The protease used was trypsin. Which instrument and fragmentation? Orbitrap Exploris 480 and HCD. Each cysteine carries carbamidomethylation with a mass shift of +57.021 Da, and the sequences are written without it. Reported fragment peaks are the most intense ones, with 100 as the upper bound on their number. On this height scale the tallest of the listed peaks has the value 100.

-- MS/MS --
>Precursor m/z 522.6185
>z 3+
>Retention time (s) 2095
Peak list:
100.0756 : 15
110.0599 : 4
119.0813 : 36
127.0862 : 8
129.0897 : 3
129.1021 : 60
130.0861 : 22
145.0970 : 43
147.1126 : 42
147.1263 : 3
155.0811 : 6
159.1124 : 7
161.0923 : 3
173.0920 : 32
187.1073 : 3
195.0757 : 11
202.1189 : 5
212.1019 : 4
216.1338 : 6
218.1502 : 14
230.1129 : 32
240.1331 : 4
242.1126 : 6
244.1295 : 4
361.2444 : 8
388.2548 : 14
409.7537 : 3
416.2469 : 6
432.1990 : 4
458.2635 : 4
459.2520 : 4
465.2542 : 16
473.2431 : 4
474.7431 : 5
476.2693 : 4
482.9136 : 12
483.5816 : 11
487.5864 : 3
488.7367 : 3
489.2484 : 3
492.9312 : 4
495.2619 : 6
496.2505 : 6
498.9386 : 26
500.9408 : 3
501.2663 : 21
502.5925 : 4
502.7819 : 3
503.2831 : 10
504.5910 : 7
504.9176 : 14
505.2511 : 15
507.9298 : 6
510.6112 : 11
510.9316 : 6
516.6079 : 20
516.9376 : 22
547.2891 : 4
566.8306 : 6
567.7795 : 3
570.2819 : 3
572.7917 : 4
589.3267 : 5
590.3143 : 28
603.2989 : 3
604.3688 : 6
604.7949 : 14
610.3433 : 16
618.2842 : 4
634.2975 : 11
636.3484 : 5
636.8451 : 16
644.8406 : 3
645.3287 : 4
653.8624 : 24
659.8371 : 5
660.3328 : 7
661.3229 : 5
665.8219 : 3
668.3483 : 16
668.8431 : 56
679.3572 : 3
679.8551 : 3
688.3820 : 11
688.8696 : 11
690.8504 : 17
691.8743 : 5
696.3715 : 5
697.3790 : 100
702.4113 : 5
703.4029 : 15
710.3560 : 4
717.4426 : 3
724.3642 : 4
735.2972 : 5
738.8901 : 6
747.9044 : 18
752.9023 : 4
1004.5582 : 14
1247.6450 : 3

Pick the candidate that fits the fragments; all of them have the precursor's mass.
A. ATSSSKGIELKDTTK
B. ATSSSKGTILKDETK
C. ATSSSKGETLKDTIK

C; ATSSSKGETLKDTIK. Matches (b and y ions) = 11 for A, 11 for B and 16 for C.

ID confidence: 0.99
Assignments:
- y(1)-H2O, 129.1021
- y(1)-NH3, 130.0861
- a(2), 145.0970
- y(1), 147.1126
- b(2)-H2O, 155.0811
- b(2), 173.0920
- b(3)-H2O, 242.1126
- y(3), 361.2444
- y(7)++, 409.7537
- y(4)-H2O, 458.2635
- y(4)-NH3, 459.2520
- y(13)+++, 465.2542
- y(4), 476.2693
- y(14)+++, 498.9386
- y(9)++, 502.7819
- prec-H2O+++, 516.6079
- prec-NH3+++, 516.9376
- y(10)++, 566.8306
- b(12)++, 603.2989
- y(5), 604.3688
- y(11)++, 610.3433
- y(12)++, 653.8624
- y(13)-H2O++, 688.3820
- y(13)-NH3++, 688.8696
- y(13)++, 697.3790
- b(14)++, 710.3560
- y(6), 717.4426
- y(14)-H2O++, 738.8901
- y(14)++, 747.9044
- y(9), 1004.5582
Probable co-eluting peptide: TQKDM[Oxidation]DKLSNGLAK (3+, m/z 522.27): y(2) 218.1502, b(2) 230.1129, y(4) 388.2548, y(6) 589.3267, y(7) 702.4113, b(6) 735.2972